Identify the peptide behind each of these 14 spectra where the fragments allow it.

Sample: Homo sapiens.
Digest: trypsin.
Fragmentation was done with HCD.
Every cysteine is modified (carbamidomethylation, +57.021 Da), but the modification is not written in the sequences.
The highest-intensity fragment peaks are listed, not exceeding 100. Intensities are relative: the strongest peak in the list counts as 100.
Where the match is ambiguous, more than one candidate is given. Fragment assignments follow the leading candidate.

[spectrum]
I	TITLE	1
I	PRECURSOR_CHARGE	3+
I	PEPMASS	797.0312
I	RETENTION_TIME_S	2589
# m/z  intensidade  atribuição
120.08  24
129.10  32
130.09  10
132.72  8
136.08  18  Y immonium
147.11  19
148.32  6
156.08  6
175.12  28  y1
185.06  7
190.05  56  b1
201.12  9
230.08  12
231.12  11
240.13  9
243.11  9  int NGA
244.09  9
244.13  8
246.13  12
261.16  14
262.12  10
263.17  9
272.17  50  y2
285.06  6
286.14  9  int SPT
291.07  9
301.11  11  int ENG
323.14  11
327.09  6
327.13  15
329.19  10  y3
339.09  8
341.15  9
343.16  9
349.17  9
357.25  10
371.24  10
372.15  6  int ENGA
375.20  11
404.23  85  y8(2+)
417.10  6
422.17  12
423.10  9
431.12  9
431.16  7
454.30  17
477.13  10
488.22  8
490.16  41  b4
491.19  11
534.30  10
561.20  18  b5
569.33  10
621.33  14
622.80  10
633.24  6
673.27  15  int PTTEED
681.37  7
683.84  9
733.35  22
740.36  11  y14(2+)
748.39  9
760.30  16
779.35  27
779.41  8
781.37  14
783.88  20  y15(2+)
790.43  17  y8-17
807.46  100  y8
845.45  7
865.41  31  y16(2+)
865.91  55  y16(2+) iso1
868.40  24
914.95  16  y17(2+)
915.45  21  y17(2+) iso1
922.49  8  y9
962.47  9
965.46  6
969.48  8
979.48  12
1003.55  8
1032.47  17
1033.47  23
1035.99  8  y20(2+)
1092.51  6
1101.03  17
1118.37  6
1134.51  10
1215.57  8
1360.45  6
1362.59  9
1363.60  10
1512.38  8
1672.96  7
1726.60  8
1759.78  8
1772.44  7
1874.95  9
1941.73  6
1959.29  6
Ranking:
1) (ac)-M(ox)ENGAVYSPTTEEDPGPARGPR - confident
Elemental formula: C99H153N29O38S
Monoisotopic mass: 2388.0652 Da
Order not fixed by the main ion series: N3-G4, P9-E13, P15-R19

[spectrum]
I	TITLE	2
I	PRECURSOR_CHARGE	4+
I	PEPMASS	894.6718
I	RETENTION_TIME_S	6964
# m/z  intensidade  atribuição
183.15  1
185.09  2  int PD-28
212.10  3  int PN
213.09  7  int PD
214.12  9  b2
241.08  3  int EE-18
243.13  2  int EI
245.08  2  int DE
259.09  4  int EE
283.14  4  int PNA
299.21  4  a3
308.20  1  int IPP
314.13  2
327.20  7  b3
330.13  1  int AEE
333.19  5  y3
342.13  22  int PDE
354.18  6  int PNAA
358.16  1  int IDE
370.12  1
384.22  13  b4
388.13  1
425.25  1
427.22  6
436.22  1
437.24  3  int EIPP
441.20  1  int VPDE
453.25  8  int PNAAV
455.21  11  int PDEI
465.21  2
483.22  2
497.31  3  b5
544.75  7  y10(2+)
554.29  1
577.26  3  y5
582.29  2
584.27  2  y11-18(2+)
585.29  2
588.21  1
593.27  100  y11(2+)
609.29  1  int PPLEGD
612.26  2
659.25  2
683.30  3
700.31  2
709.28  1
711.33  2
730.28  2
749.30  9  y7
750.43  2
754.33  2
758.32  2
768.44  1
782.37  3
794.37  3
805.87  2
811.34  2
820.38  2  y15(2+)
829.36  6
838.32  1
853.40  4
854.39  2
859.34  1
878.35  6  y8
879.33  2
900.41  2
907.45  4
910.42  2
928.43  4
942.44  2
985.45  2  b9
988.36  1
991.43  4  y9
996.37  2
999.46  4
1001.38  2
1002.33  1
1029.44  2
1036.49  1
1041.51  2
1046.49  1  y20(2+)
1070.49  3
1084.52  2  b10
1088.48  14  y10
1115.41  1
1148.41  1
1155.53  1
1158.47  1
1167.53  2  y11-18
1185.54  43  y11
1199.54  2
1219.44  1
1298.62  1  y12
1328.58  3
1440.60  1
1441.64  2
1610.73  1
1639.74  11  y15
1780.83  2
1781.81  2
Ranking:
1) (carb)-LGLGIDEDEVAAEEPNAAVPDEIPPLEGDEDASR - confident
Elemental formula: C150H235N39O62
Monoisotopic mass: 3574.6435 Da
Order not fixed by the main ion series: L1-G2, D6-E9, A11-E14, P15-V19, P20-E22, G28-D29, E30-D31, A32-R34

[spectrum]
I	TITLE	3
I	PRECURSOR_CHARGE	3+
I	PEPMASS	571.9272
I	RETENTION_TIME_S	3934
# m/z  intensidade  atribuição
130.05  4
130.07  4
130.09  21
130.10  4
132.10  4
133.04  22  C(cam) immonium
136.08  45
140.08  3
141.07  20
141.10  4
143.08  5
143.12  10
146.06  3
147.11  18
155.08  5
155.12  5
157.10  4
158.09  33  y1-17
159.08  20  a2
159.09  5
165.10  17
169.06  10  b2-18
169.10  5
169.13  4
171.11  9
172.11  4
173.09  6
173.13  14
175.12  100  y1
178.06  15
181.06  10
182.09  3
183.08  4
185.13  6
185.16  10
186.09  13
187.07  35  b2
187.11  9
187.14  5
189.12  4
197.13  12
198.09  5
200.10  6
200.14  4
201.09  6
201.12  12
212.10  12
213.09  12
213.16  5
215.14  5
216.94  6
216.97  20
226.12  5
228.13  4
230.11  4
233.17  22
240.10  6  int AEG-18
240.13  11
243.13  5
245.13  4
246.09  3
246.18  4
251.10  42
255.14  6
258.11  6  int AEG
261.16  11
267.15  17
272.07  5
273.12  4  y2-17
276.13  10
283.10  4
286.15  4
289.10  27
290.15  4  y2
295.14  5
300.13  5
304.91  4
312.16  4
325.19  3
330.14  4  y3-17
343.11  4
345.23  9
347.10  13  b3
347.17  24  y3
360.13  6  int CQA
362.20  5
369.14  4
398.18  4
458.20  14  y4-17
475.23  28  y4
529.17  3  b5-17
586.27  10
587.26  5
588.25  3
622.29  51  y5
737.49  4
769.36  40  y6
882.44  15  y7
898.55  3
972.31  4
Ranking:
1) GECQAEGVLFFQGDR isolated at M+1 - probable
Elemental formula: C73H109N21O25S
Monoisotopic mass: 1711.7624 Da
Order not fixed by the main ion series: G1-E2, Q4-V8

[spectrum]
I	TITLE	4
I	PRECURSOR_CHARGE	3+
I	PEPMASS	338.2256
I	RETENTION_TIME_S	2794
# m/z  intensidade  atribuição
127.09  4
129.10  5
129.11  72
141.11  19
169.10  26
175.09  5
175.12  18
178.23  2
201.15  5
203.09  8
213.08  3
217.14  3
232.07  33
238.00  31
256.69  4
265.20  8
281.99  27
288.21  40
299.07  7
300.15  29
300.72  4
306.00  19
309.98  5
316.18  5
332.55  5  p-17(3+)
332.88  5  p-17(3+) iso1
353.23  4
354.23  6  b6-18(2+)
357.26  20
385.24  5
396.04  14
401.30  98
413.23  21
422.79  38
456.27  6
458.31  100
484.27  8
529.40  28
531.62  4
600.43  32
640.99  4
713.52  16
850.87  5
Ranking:
1) (ac)-TRLAKLLR - unlikely
2) TRLAK(ac)LLR - unlikely
3) LRQRGILR isolated at M+1 - unlikely

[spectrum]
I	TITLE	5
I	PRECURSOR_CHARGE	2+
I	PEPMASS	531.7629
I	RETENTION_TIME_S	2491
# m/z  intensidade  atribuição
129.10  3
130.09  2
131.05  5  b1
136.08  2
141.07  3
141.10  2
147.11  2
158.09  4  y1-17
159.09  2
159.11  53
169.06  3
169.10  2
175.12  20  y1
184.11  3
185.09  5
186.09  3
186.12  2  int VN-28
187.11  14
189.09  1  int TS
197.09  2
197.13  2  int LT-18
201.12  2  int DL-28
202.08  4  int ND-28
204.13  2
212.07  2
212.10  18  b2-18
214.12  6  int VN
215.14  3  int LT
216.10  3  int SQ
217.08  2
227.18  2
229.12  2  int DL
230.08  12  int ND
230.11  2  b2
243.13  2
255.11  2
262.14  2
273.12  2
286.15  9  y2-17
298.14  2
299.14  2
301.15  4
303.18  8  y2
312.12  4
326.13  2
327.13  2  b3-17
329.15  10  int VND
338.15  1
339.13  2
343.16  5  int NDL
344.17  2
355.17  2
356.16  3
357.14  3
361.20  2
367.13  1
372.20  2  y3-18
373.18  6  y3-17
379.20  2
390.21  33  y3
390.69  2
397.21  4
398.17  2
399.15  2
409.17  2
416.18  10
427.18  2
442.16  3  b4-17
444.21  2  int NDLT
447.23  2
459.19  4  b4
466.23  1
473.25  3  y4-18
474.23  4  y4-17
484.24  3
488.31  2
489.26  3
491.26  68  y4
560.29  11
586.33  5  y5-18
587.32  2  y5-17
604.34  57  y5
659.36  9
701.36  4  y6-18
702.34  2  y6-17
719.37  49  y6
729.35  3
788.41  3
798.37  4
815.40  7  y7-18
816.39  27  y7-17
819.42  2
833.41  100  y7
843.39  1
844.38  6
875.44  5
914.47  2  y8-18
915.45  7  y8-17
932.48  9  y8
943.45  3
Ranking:
1) (carb)-SVNDLTSQR - confident
Elemental formula: C41H71N15O18
Monoisotopic mass: 1061.5102 Da
Order not fixed by the main ion series: none

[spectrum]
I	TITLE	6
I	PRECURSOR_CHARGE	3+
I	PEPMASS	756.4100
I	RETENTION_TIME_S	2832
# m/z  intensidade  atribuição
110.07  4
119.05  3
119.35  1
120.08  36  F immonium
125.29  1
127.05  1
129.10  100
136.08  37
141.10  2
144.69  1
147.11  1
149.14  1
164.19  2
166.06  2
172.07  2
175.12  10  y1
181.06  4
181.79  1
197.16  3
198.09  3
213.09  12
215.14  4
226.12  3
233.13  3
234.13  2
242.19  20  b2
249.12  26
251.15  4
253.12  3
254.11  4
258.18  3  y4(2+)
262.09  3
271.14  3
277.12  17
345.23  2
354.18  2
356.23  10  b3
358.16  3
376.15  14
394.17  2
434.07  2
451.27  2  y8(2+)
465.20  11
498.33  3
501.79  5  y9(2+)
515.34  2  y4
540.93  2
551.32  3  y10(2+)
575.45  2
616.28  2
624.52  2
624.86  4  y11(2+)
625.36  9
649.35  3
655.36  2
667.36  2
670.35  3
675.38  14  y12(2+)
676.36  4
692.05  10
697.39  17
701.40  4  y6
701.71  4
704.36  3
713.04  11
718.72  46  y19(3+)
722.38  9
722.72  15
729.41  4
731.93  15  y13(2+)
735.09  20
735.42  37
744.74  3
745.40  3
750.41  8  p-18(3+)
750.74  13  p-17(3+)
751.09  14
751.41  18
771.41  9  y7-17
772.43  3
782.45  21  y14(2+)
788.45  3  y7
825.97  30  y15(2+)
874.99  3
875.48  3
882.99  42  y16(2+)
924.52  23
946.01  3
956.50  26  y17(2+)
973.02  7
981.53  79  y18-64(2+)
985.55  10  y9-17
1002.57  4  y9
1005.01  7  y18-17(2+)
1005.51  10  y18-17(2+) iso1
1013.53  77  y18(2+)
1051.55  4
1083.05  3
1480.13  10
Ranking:
1) IKNM(ox)NSTLTFVTLSGELRAR - probable
Elemental formula: C97H167N29O31S
Monoisotopic mass: 2266.2104 Da
Order not fixed by the main ion series: G15-E16, L17-A19

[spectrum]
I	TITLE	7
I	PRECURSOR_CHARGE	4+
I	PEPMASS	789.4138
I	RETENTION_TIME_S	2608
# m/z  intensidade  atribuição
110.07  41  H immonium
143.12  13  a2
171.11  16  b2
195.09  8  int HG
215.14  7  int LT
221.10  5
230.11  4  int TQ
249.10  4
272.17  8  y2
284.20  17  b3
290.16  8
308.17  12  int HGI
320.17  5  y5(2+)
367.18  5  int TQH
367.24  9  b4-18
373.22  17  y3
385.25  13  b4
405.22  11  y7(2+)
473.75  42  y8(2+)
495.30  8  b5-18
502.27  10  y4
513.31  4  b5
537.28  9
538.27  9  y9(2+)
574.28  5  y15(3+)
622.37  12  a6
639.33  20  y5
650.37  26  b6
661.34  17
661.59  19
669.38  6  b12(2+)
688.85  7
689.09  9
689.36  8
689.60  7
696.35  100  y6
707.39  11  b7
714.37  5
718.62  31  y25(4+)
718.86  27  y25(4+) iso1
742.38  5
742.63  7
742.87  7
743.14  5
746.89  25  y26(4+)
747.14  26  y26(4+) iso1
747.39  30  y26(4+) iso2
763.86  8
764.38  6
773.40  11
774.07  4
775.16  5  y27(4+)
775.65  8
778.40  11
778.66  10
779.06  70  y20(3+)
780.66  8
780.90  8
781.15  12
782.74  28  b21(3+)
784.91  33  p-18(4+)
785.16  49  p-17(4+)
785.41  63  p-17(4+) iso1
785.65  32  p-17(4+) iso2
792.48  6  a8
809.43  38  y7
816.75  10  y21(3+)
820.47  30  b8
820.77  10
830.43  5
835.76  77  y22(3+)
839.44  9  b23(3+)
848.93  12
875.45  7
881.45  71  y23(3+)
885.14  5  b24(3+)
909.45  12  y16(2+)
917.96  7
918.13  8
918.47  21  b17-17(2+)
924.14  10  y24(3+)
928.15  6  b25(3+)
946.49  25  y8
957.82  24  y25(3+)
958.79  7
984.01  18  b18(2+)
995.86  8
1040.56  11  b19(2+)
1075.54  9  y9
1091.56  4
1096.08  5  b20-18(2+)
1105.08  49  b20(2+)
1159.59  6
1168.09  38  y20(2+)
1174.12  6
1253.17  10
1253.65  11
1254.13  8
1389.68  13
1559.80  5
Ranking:
1) GLLTQHGIPYTRPTETSNLEHLGHETPR - confident
Elemental formula: C137H216N42O44
Monoisotopic mass: 3153.5956 Da
Order not fixed by the main ion series: P9-R12, T14-N18, P27-R28

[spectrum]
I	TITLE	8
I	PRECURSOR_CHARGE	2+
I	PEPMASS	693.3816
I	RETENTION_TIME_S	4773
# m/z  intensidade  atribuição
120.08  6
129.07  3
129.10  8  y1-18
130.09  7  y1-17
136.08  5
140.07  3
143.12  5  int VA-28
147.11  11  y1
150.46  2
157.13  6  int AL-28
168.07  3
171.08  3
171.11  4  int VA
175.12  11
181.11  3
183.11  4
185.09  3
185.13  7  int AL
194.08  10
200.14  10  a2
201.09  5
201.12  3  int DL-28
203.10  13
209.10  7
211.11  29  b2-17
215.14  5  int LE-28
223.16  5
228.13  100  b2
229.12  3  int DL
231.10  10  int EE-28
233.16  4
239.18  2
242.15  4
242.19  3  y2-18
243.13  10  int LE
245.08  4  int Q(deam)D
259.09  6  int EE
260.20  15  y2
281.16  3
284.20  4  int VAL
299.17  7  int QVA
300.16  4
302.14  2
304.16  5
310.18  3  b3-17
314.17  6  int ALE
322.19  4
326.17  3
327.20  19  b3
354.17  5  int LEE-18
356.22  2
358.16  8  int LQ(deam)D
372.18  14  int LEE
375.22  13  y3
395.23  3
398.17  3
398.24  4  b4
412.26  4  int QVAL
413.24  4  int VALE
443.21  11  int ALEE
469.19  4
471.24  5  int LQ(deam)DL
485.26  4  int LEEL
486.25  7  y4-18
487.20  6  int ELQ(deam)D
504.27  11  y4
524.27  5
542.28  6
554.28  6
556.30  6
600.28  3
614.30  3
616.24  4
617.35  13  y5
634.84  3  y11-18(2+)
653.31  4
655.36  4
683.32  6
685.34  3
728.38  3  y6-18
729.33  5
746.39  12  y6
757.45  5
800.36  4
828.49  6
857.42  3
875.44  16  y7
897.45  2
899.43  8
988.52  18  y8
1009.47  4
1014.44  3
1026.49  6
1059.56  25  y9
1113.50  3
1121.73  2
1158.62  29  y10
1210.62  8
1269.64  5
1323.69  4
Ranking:
1) VQVALEELQ(deam)DLK - confident
Elemental formula: C61H104N14O22
Monoisotopic mass: 1384.7450 Da
Order not fixed by the main ion series: V1-Q2

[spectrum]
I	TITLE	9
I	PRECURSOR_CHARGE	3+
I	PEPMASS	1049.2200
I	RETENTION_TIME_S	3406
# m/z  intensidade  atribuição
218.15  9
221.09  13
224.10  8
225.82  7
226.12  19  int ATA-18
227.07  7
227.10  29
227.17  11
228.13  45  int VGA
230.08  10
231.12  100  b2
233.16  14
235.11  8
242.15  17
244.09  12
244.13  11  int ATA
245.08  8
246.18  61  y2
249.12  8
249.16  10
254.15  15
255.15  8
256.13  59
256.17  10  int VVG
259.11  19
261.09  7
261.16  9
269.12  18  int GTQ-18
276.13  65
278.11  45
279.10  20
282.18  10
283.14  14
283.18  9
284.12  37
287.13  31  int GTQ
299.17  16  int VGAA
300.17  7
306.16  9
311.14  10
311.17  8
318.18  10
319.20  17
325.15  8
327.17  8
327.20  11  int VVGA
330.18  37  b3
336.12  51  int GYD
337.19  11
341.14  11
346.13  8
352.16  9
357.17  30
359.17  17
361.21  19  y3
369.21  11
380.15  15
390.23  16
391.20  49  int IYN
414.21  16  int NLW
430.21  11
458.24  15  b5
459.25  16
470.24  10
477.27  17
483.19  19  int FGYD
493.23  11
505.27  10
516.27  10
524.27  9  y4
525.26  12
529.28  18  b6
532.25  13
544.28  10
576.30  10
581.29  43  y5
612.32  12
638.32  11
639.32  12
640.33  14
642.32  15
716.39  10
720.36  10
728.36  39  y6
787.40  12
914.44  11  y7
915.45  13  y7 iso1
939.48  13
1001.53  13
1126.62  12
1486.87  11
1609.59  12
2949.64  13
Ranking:
1) MVVGAAGGTQITTATALAIIYNLWFGYDVK isolated at M+1 - probable
Elemental formula: C146H226N34O41S
Monoisotopic mass: 3143.6365 Da
Order not fixed by the main ion series: M1-V2, G4-A5, G7-L23, V29-K30

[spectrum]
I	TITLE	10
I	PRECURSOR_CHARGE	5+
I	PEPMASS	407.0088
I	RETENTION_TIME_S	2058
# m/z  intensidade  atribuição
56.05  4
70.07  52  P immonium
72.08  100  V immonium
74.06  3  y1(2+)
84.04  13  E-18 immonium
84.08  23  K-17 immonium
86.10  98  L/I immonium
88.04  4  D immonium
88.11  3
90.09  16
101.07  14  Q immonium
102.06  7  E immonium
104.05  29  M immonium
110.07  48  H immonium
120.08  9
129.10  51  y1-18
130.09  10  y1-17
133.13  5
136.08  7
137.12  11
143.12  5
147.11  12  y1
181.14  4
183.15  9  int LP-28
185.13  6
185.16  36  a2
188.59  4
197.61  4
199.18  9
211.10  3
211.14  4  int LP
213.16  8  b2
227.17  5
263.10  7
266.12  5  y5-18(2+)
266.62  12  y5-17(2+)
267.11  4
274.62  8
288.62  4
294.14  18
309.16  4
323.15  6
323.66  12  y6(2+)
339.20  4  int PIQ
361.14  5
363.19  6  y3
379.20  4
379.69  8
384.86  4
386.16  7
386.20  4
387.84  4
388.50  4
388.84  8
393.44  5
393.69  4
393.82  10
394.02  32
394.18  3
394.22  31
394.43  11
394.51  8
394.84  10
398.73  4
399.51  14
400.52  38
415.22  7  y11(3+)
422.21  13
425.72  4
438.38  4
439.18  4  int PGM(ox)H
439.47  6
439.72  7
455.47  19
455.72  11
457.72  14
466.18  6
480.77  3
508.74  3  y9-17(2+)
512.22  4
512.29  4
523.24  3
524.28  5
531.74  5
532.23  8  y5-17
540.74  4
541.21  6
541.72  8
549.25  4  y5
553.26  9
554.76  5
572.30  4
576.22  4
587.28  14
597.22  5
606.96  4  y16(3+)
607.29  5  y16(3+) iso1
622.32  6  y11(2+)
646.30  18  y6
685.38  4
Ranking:
1) VLPGM(ox)HHPIQMKPADSEK - likely
2) VLPGMHHPIQM(ox)KPADSEK - unlikely

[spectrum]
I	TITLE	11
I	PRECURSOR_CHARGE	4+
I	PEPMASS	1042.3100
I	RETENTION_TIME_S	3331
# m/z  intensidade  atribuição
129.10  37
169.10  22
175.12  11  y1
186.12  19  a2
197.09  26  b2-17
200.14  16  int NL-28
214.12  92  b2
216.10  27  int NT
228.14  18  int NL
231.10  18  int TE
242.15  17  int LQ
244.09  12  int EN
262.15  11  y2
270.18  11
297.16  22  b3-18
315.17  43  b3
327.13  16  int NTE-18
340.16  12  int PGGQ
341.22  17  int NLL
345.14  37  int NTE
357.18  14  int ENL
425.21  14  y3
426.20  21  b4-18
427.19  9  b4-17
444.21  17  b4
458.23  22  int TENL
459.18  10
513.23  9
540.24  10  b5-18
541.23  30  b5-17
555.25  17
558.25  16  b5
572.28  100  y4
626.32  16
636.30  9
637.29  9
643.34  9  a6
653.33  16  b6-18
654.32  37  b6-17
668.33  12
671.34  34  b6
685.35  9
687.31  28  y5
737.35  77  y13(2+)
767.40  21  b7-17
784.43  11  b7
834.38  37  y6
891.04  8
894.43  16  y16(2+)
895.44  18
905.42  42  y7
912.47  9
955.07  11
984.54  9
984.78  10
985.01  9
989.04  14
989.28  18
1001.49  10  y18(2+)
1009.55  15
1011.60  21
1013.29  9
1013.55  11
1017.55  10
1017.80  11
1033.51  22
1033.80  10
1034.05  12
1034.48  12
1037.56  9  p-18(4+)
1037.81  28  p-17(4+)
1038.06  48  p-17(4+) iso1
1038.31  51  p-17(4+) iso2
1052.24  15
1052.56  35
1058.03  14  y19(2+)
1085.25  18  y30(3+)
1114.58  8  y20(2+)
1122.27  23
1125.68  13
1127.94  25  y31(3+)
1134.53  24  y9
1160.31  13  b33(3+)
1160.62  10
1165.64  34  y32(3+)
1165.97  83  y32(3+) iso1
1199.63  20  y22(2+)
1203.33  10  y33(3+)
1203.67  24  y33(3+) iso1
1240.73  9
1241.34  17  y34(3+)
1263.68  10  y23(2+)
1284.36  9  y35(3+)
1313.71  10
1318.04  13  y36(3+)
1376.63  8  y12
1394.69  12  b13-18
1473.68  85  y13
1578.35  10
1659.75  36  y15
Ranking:
1) VNTENLLQVENTGKVKGLILTLKGEPGGQTQAFDFYSR isolated at M+1 - possible
2) VNTENLLQVEN(deam)TGKVKGLILTLKGEPGGQTQAFDFYSR - possible

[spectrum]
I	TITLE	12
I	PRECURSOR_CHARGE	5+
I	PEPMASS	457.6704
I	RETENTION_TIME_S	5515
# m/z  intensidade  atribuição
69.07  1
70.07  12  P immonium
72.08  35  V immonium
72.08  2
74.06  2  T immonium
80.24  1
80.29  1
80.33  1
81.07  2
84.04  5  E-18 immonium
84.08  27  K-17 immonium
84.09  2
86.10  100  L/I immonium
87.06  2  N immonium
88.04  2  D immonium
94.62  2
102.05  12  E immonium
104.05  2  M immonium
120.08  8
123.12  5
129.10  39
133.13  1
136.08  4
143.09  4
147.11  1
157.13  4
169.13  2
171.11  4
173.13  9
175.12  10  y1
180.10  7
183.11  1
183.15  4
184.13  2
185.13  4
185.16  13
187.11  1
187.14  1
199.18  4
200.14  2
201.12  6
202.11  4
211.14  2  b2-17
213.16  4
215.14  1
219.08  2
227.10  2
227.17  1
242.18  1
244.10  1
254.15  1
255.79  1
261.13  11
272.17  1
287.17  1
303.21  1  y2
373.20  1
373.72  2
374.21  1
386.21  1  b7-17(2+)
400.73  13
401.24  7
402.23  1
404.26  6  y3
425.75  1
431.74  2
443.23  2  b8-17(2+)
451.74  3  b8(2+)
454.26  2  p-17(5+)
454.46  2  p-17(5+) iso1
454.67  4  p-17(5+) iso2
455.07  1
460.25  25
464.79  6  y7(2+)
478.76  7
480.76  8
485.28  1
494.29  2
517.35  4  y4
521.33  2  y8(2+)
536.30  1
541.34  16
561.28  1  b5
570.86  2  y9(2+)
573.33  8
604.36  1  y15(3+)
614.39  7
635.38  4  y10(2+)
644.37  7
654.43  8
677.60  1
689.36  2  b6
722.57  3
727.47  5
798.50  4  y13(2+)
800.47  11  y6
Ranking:
1) KVDMSKVNLEVIKPWITKR - confident
Elemental formula: C104H178N28O27S
Monoisotopic mass: 2283.3137 Da
Order not fixed by the main ion series: K1-M4, V7-N8, P14-W15

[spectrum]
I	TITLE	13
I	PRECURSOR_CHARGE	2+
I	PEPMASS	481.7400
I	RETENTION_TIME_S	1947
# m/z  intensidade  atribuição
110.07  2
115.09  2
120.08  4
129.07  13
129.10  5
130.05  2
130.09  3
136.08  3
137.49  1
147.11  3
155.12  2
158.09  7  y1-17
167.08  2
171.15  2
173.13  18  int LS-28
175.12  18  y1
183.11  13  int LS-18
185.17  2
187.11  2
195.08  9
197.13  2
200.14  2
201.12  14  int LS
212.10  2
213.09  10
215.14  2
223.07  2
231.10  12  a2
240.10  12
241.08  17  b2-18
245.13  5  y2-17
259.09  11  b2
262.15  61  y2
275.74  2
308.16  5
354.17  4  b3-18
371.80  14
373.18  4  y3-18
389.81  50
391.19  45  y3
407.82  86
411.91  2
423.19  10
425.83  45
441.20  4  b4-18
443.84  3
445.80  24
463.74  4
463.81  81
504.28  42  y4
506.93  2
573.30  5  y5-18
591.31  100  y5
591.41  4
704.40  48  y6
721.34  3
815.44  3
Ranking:
1) EQ(deam)LSLESR - probable
Elemental formula: C39H67N11O17
Monoisotopic mass: 961.4716 Da
Order not fixed by the main ion series: E1-Q2

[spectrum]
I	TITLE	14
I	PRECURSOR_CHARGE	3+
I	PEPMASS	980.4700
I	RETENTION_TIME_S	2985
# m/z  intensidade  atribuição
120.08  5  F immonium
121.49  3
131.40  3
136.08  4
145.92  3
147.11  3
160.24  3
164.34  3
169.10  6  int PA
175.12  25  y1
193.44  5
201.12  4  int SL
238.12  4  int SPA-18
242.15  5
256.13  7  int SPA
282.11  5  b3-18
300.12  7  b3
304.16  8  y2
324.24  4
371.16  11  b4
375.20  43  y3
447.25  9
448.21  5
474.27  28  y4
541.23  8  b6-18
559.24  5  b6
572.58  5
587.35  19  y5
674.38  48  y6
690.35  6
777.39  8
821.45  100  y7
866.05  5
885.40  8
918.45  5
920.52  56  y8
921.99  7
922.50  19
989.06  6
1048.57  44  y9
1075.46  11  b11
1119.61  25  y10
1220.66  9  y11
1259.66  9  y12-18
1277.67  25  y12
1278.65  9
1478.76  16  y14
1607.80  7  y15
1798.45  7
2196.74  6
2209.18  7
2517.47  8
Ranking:
1) DSPASTSSDNLGSLQ(deam)NSGTAQVFSLVAER - likely
2) DSPASTSSDNLGSLQNSGTAQVFSLVAER isolated at M+1 - unlikely